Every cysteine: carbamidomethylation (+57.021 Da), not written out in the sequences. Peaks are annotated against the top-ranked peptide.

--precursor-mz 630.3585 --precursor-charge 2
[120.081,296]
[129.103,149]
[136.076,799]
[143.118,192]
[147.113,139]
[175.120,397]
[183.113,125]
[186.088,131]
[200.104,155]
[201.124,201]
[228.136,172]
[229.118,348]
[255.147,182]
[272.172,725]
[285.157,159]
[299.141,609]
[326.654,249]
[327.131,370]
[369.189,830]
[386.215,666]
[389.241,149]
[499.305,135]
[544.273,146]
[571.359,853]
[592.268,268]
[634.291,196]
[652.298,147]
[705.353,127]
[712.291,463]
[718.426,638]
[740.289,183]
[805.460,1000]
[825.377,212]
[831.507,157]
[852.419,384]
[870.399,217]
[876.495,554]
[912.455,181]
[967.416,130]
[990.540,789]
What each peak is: {"175.120": "y1 +R", "571.359": "y5", "718.426": "y6 +F", "805.460": "y7 +S", "876.495": "y8 +A", "990.540": "y9 +N", "129.103": "a2", "285.157": "internal-GIN", "120.081": "imm. F"}
First choice: VGINASFPVSIR
P(correct): 99%
Elemental formula: C57H94N16O16
Calculated monoisotopic mass: 1258.7034 Da
Backbone bonds with an ion: 6 of 11
Measured neutral mass: 1258.702 Da

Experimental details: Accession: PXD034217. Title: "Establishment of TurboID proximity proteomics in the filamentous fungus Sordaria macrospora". The material is from Sordaria macrospora. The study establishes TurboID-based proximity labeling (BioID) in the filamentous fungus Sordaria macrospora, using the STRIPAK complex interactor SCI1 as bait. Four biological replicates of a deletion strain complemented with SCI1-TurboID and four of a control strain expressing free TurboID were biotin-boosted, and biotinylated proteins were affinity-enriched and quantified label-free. Conditions of this sample: material: mycelium; medium: Sordaria Westergaard's medium with 50 nM biotin and 40 mg/L arginine; time: 4 days growth; treatment: biotin boost 10 µM, 30 min; extract: biotin affinity purification (Strep-Tactin). Protein digestion was performed with trypsin. Run on Q Exactive HF. The software merged each recognised isotope cluster into one peak at charge 1.